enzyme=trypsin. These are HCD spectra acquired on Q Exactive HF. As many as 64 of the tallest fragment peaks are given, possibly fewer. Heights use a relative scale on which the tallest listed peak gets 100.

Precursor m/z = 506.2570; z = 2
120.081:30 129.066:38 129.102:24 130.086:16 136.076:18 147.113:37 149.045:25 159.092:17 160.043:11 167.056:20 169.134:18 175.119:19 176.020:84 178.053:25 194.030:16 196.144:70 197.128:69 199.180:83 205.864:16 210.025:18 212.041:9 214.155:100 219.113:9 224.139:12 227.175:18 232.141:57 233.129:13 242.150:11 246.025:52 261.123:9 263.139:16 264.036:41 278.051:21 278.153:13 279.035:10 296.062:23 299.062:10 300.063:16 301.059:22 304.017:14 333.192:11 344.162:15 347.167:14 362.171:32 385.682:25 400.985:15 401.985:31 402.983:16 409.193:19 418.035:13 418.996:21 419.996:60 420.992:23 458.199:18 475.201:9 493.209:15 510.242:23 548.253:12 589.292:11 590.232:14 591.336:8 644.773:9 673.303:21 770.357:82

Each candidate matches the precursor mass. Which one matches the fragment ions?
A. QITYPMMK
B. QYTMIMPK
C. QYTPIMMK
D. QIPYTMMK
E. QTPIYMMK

(D)

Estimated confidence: 99%
Fragment assignments:
| m/z | ion |
|---|---|
| 129.102 | y_1-H2O |
| 130.086 | y_1-NH3 |
| 136.076 | immonium Y |
| 147.113 | y_1 |
| 214.155 | a_2 |
| 224.139 | b_2-H2O |
| 242.150 | b_2 |
| 261.123 | y_2-NH3 |
| 278.153 | y_2 |
| 344.162 | int PYT-H2O |
| 362.171 | int PYT |
| 385.682 | y_6^2 |
| 409.193 | y_3 |
| 493.209 | int PYTM |
| 510.242 | y_4 |
| 673.303 | y_5 |
| 770.357 | y_6 |